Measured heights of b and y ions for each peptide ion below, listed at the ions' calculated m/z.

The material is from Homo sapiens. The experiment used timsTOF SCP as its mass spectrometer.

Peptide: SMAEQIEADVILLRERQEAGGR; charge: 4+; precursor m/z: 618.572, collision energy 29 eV
[219.080, 84] <b2>;
[290.117, 90] <b3>;
[360.199, 78] <y4>;
[387.204, 100] <y7^2>;
[419.159, 24] <b4>;
[547.218, 65] <b5>;
[586.318, 73] <y10^2>;
[660.302, 47] <b6>;
[773.401, 35] <y7>;
[785.419, 53] <b14^2>;
[841.968, 48] <y15^2>

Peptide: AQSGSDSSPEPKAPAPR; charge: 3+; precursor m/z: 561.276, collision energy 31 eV
[256.153, 41] <y5^2>;
[272.172, 16] <y2>;
[287.135, 30] <b3>;
[343.209, 26] <y3>;
[368.727, 48] <y7^2>;
[440.262, 100] <y4>;
[481.775, 49] <y9^2>;
[511.299, 43] <y5>;
[525.291, 24] <y10^2>;
[568.807, 37] <y11^2>;
[586.265, 55] <b12^2>;
[626.320, 28] <y12^2>;
[639.394, 35] <y6>;
[669.836, 71] <y13^2>;
[698.347, 19] <y14^2>;
[736.446, 85] <y7>;
[741.863, 53] <y15^2>;
[754.355, 37] <b16^2>;
[865.489, 19] <y8>;
[962.542, 11] <y9>;
[1049.574, 22] <y10>;
[1136.606, 20] <y11>;
[1251.633, 20] <y12>

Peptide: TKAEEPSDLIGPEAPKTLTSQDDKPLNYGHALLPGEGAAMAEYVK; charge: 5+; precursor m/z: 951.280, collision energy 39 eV
[429.696, 100] <b8^2>;
[430.230, 53] <b4>;
[486.238, 48] <b9^2>;
[538.287, 21] <y4>;
[559.272, 56] <b5>;
[609.324, 80] <y5>;
[611.792, 82] <y12^2>;
[656.325, 20] <b6>;
[668.334, 71] <y13^2>;
[740.365, 62] <y6>;
[811.402, 22] <y7>;
[832.430, 51] <b16^2>;
[858.384, 35] <b8>;
[882.439, 12] <y8>;
[938.967, 64] <y18^2>;
[939.460, 69] <y9>;
[971.468, 36] <b9>;
[1084.552, 38] <b10>;
[1125.525, 73] <y11>;
[1141.573, 48] <b11>;
[1222.577, 71] <y12>

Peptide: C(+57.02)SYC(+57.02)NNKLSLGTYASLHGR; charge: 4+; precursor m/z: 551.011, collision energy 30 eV
[232.140, 26] <y2>;
[248.070, 46] <b2>;
[320.680, 57] <y6^2>;
[369.199, 39] <y3>;
[402.212, 26] <y7^2>;
[411.133, 31] <b3>;
[481.246, 44] <y9^2>;
[482.283, 37] <y4>;
[520.718, 37] <b8^2>;
[537.788, 48] <y10^2>;
[564.234, 28] <b9^2>;
[569.315, 100] <y5>;
[571.164, 12] <b4>;
[581.304, 52] <y11^2>;
[637.846, 15] <y12^2>;
[640.353, 74] <y6>;
[699.811, 38] <b12^2>;
[758.915, 5] <y14^2>;
[799.250, 19] <b6>;
[803.416, 10] <y7>;
[815.937, 29] <y15^2>;
[904.464, 21] <y8>;
[927.345, 14] <b7>;
[961.485, 36] <y9>;
[1040.429, 10] <b8>

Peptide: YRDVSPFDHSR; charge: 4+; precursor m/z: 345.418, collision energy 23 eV
[320.172, 67] <b2>;
[331.156, 67] <y5^2>;
[379.683, 60] <y6^2>;
[399.210, 86] <y3>;
[435.199, 93] <b3>;
[514.237, 47] <y4>;
[534.267, 89] <b4>;
[661.305, 100] <y5>;
[758.358, 68] <y6>

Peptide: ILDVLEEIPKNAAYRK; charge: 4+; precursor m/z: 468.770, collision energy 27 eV
[342.202, 44] <b3>;
[466.277, 69] <y3>;
[474.275, 100] <y8^2>;
[608.352, 35] <y5>;
[716.401, 50] <y12^2>;
[722.394, 57] <y6>;
[947.542, 35] <y8>